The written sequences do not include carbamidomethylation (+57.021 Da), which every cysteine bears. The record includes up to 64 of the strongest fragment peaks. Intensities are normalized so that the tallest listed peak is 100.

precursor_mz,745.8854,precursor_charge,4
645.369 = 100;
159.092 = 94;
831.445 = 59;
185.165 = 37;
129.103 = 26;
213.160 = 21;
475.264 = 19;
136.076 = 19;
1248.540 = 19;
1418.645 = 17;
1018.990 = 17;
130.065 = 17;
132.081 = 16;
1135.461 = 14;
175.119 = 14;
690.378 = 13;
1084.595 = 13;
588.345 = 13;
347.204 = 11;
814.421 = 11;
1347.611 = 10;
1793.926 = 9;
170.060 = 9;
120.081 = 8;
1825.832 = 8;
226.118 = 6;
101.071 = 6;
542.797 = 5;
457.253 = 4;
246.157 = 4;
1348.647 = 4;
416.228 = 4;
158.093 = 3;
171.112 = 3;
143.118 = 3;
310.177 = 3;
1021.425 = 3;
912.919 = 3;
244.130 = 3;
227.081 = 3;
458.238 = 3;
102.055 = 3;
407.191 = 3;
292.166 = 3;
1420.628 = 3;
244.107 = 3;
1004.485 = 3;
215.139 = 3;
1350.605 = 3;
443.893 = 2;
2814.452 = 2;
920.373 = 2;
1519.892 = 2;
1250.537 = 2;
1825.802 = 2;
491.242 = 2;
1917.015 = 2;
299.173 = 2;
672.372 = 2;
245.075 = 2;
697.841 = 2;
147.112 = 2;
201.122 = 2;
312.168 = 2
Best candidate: VIYDKAVLNTARDFADEDIWGIQTAR
Posterior probability: 90%
Theoretical neutral mass: 2979.5090 Da; Error: +1.2 ppm; Explained intensity: 69%; Bond coverage: 12 of 25; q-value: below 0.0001
Ion assignments:
101.071,imm Q
102.055,imm E
120.081,imm F
136.076,imm Y
143.118,int AV-CO
158.093,y1-NH3
159.092,imm W
171.112,int AV
175.119,y1
185.165,a2
213.160,b2
244.107,int WG
244.130,int DK
245.075,int DE
246.157,y2
299.173,int GIQ
310.177,b5 2+
347.204,y3
407.191,int YDK
416.228,y7 2+
457.253,y4-H2O
458.238,y4-NH3
475.264,y4
491.242,b4
588.345,y5
645.369,y6
672.372,b6-H2O
690.378,b6
814.421,y7-NH3
831.445,y7
1018.990,b18 2+

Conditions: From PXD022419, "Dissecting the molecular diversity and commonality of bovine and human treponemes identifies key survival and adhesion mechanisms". Comparative genomics of bovine digital dermatitis treponemes, human treponemes and a bovine gastrointestinal treponeme, supported by shotgun proteomics of the sequenced strains grown in routine culture. Proteomes were used to confirm expression of genes unique to bovine strains, such as the phosphate utilisation cluster and the mannuronic acid sugar pathway. Recorded for this sample: material: cell pellet. The protease used was trypsin. For these measurements the instrument was Q Exactive.